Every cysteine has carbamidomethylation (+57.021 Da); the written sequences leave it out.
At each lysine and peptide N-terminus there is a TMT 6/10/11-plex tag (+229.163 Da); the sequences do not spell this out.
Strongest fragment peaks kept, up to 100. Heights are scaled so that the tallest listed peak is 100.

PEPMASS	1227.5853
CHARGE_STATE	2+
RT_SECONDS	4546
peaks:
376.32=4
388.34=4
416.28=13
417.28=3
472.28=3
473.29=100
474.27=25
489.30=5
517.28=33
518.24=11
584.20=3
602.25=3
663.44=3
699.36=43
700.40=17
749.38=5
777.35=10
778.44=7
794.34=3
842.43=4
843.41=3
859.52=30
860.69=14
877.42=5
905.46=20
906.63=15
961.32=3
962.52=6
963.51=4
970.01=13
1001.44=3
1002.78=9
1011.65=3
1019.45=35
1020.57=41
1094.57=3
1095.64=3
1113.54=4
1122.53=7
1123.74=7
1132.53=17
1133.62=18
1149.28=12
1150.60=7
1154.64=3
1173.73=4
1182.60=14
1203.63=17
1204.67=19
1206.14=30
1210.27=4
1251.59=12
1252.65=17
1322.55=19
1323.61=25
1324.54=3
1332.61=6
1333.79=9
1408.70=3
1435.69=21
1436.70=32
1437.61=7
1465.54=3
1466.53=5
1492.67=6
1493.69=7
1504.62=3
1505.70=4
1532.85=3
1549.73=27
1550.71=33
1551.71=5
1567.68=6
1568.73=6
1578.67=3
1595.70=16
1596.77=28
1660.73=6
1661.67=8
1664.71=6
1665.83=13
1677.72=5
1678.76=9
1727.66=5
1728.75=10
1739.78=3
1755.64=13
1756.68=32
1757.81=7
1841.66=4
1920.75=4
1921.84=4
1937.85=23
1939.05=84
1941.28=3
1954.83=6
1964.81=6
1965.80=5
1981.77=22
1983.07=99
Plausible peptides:
1) WTPYQGCEALCCPEPK - almost certain, 99%
Modified residues: only the fixed ones | Calculated mass: 2453.1584 Da | Precursor error: -0.9 ppm | Matched intensity: 48% | Species: Homo sapiens | Observed mass: 2453.156 Da
Matched peaks: 376.32 y(1) +K, 473.29 y(2) +P, 699.36 y(4) +PE, 859.52 y(5) +C, 1019.45 y(6) +C, 1132.53 y(7) +L, 1203.63 y(8) +A, 1332.61 y(9) +E, 1492.67 y(10) +C, 1549.73 y(11) +G, 1677.72 y(12) +Q, 1937.85 y(14) +PY, 416.28 b(1) +W, 517.28 b(2) +T, 777.35 b(4) +PY, 905.46 b(5) +Q, 962.52 b(6) +G, 1122.53 b(7) +C, 1251.59 b(8) +E, 1322.55 b(9) +A, 1435.69 b(10) +L, 1595.70 b(11) +C, 1755.64 b(12) +C, 1981.77 b(14) +PE, 842.43 y(5)-NH3, 1001.44 y(6)-H2O, 1660.73 y(12)-NH3, 1920.75 y(14)-NH3, 1578.67 b(11)-NH3, 1964.81 b(14)-NH3, 388.34 a(1), 489.30 a(2), 749.38 a(4), 877.42 a(5), 1094.57 a(7), 1567.68 a(11), 417.28 b(1) M+1, 474.27 y(2) M+1, 518.24 b(2) M+1, 700.40 y(4) M+1, 860.69 y(5) M+1, 963.51 b(6) M+1, 1493.69 y(10) M+1, 1661.67 y(12)-NH3 M+1, 1921.84 y(14)-NH3 M+1, 1965.80 b(14)-NH3 M+1

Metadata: Sample species: Homo sapiens. BALF supernatant filtered, concentrated, albumin/IgG depleted, acetone precipitated, FASP trypsin digestion, TMT 10-plex labelling, pooled, C18 StageTip high-pH fractionation (10 fractions); nanoLC C18, Orbitrap Fusion Lumos, positive DDA SPS-MS3. Sample details: material: bronchoalveolar lavage fluid supernatant; mixed groups: active TB pretreatment and end of treatment in one TMT set; extract: albumin and IgG depleted, C18 StageTip fractionated peptides; fraction: fraction 5. Peptides were generated by digestion with trypsin. Instrument: Orbitrap Fusion Lumos, CID. Fragment m/z values are accurate only to about 0.5.